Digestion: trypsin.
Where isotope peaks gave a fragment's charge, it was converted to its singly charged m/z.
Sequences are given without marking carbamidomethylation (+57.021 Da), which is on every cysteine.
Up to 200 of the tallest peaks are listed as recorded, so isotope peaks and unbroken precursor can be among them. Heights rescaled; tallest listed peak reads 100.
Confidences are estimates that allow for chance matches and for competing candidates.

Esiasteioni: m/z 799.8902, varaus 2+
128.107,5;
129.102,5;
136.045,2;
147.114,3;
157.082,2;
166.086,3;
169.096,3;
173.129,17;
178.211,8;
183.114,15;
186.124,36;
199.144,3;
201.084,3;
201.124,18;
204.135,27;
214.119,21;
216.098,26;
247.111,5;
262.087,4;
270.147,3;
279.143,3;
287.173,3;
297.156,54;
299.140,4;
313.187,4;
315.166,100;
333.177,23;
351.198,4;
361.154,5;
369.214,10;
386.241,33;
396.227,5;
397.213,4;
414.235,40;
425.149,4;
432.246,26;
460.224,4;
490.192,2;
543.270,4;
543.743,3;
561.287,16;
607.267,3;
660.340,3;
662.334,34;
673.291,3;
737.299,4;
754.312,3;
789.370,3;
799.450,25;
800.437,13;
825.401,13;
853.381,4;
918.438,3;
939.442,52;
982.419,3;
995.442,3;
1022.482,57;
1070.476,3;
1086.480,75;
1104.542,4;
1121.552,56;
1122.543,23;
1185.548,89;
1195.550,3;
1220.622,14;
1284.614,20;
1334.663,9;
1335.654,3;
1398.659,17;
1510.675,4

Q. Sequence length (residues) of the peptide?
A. Number of residues: 14.

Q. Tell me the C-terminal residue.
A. Lysine, written K.

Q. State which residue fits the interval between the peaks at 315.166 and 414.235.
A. The spacing of 99.069 matches valine (V), whose residue mass is 99.068.

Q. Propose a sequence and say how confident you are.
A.
  VTNVVM(ox)NYTEVEGK (near certain, 99%)

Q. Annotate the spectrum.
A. 129.10 (y1-18), 147.11 (y1), 173.13 (a2), 183.11 (b2-18), 186.12 (y2-18), 199.14 (internal-VV), 201.12 (b2), 204.14 (y2), 214.12 (internal-NV), 216.10 (internal-TN), 247.11 (internal-VM(ox)), 262.09 (internal-M(ox)N), 287.17 (a3), 297.16 (b3-18), 313.19 (internal-NVV), 315.17 (b3), 333.18 (y3), 361.15 (internal-VM(ox)N), 386.24 (a4), 396.23 (b4-18), 397.21 (b4-17), 414.24 (b4), 425.15 (internal-M(ox)NY), 432.25 (y4), 460.22 (internal-NVVM(ox)), 543.74 (y9^2+), 561.29 (y5), 660.34 (b6), 662.33 (y6), 825.40 (y7), 939.44 (y8), 1022.48 (y9-64), 1086.48 (y9), 1121.55 (y10-64), 1185.55 (y10), 1220.62 (y11-64), 1284.61 (y11), 1334.66 (y12-64), 1398.66 (y12)

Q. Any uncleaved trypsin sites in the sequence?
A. It has none.